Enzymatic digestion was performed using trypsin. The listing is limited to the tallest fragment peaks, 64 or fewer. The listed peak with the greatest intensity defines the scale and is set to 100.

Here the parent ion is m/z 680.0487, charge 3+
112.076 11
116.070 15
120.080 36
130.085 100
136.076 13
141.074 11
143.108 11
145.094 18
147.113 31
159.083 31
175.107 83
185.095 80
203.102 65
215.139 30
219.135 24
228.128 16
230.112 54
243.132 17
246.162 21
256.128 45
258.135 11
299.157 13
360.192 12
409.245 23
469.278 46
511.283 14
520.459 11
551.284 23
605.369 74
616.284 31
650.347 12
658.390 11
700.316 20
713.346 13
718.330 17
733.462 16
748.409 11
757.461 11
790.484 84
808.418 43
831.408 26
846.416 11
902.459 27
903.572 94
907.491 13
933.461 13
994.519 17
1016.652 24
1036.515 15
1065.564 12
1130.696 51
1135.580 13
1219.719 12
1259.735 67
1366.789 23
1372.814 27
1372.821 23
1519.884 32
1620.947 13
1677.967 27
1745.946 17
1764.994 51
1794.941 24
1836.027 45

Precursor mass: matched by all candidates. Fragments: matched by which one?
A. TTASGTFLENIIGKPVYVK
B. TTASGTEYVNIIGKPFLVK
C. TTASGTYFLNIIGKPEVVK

A, that is, TTASGTFLENIIGKPVYVK.

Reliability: very high
Assignments:
m/z 130.085: y(1)-NH3
m/z 903.572: y(8)
m/z 790.484: y(7)
m/z 175.107: a(2)
m/z 185.095: b(2)-H2O
m/z 605.369: y(5)
m/z 1259.735: y(11)
m/z 203.102: b(2)
m/z 1764.994: y(16)
m/z 1130.696: y(10)
m/z 1836.027: y(17)
m/z 256.128: b(3)-H2O
m/z 120.080: immonium F
m/z 1519.884: y(13)
m/z 147.113: y(1)
m/z 1677.967: y(15)
m/z 1016.652: y(9)
m/z 1372.821: y(12)
m/z 409.245: y(3)
m/z 733.462: y(6)
m/z 1620.947: y(14)
m/z 136.076: immonium Y
m/z 1135.580: b(11)
m/z 360.192: internal PVY